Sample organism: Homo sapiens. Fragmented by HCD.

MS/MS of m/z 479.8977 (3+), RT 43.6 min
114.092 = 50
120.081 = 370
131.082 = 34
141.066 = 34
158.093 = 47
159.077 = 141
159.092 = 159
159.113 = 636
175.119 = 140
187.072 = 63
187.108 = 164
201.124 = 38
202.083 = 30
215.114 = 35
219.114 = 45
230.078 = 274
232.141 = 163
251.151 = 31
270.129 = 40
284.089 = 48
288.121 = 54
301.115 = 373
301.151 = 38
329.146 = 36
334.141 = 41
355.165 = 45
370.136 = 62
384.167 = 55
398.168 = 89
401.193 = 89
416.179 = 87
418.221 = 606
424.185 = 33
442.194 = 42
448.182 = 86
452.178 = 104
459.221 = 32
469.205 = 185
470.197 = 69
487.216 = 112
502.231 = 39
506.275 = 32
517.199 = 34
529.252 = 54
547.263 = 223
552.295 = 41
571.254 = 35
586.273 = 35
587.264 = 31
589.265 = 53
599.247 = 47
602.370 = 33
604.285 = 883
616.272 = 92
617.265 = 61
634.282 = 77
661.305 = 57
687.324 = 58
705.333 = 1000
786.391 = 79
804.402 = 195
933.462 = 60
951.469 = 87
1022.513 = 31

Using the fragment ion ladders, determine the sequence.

The neutral mass is 1436.671 Da for the 3+ precursor at m/z 479.8977.

Here is the y series, read from the C-terminus and starting from water plus a proton (19.018):
y1 175.119: +156.101 = R
y2 232.141: +57.022 = G
y3 418.221: +186.080 = W
y4 547.263: +129.042 = E
y5 604.285: +57.022 = G
y6 705.333: +101.048 = T
y7 804.402: +99.069 = V
y8 951.469: +147.067 = F
y9 1022.513: +71.044 = A
Last y -> MH+ (whole peptide): 415.17 = a gap, not read here

Reading from the N-terminal end, the b series starts at a proton (1.007):
b2 187.108: +186.101 = tentatively S + V, order unknown
b3 301.151: +114.043 = N
b4 416.179: +115.028 = D
b5 487.216: +71.037 = A
b6 634.282: +147.066 = F

Together the steps give <gap 186.101>NDAFVTGEWGR, with each open stretch written as its mass.

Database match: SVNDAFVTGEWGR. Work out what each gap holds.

- SV: calculated 186.100, observed 186.101
The peptide's calculated mass is 1436.668 Da.

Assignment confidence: confident, 99%
Annotation:
- imm(F), 120.081
- int. TG-CO, 131.082
- int. TG-H2O, 141.066
- y1-NH3, 158.093
- int. TG, 159.077
- imm(W), 159.092
- a2, 159.113
- y1, 175.119
- int. DA, 187.072
- b2, 187.108
- int. VT, 201.124
- int. ND-CO, 202.083
- y2-NH3, 215.114
- int. AF, 219.114
- int. ND, 230.078
- y2, 232.141
- int. TGE, 288.121
- int. NDA, 301.115
- b3, 301.151
- int. VND, 329.146
- int. DAF, 334.141
- b4-H2O, 398.168
- y3-NH3, 401.193
- b4, 416.179
- y3, 418.221
- int. NDAF, 448.182
- a5, 459.221
- b5-H2O, 469.205
- b5, 487.216
- y4-H2O, 529.252
- y4, 547.263
- y5-H2O, 586.273
- y5-NH3, 587.264
- y5, 604.285
- b6-H2O, 616.272
- b6, 634.282
- y6-H2O, 687.324
- y6, 705.333
- y7-H2O, 786.391
- y7, 804.402
- y8-H2O, 933.462
- y8, 951.469
- y9, 1022.513